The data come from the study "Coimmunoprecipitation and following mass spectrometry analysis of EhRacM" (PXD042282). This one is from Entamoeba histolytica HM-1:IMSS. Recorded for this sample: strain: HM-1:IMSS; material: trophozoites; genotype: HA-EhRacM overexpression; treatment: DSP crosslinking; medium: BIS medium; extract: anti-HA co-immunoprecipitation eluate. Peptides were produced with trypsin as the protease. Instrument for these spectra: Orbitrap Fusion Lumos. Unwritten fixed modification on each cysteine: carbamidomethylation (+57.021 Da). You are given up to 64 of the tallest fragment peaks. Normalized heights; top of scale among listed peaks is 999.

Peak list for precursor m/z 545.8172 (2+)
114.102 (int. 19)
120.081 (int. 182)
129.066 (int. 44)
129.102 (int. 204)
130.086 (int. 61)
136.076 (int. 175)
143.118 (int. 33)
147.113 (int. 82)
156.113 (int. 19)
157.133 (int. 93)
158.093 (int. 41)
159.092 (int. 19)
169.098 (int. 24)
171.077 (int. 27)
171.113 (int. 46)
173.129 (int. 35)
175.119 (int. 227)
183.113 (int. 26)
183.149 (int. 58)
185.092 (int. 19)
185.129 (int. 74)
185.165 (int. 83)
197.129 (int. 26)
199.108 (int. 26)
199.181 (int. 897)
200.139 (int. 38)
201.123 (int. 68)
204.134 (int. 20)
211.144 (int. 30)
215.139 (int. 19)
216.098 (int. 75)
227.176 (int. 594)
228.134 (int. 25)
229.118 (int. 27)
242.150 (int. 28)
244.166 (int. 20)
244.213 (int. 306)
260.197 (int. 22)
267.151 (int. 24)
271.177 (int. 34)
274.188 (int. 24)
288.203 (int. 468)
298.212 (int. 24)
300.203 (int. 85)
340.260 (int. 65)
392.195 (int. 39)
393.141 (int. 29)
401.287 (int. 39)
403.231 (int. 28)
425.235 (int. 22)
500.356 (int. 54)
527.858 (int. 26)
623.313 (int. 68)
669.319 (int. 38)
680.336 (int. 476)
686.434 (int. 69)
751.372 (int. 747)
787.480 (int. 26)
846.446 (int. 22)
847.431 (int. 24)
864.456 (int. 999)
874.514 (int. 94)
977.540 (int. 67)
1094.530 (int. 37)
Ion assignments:
* 175.119 = y1+
* 288.203 = y2+
* 403.231 = y3+
* 623.313 = y5+
* 680.336 = y6+
* 751.372 = y7+
* 864.456 = y8+
* 977.540 = y9+
* 227.176 = b2+
* 340.260 = b3+
* 158.093 = y1-NH3+
* 271.177 = y2-NH3+
* 846.446 = y8-H2O+
* 847.431 = y8-NH3+
* 199.181 = a2+
* 129.066 = internal-AG
* 157.133 = internal-IA-CO
* 185.129 = internal-IA
* 201.123 = internal-DL-CO
* 229.118 = internal-DL
* 242.150 = internal-IAG
* 298.212 = internal-IIA
* 393.141 = internal-GGYD
* 136.076 = Imm-Y
Suggested sequence: IIIAGGYDLR (confidence 99%)
Modified residues: none; Mass error: +1.5 ppm; Bond coverage: 8 of 9; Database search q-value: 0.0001; Precursor neutral mass: 1089.620 Da